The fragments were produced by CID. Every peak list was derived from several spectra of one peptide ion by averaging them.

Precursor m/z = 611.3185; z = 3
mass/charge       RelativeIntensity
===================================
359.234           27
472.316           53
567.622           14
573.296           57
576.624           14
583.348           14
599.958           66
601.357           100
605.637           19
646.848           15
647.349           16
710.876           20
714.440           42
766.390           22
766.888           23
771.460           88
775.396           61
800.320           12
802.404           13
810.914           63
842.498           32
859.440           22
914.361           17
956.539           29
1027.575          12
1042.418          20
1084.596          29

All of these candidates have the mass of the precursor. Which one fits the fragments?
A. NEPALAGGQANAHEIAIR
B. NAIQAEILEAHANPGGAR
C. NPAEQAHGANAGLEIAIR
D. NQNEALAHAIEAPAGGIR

Pick C, NPAEQAHGANAGLEIAIR. In terms of matched b and y ions, the counts are 5 for A, 1 for B, 14 for C and 1 for D.

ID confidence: 99%
Fragment matches: y3 359.234; y4 472.316; y17^3 573.296; y5-H2O 583.348; y5 601.357; p-NH3^3 605.637; y13^2 646.848; y13^2+i 647.349; y14^2 710.876; y6 714.440; y15-H2O^2 766.390; y15-NH3^2 766.888; y7 771.460; y15^2 775.396; y16-NH3^2 802.404; y16^2 810.914; y8 842.498; y17^2 859.440; y9 956.539; y10 1027.575; y11 1084.596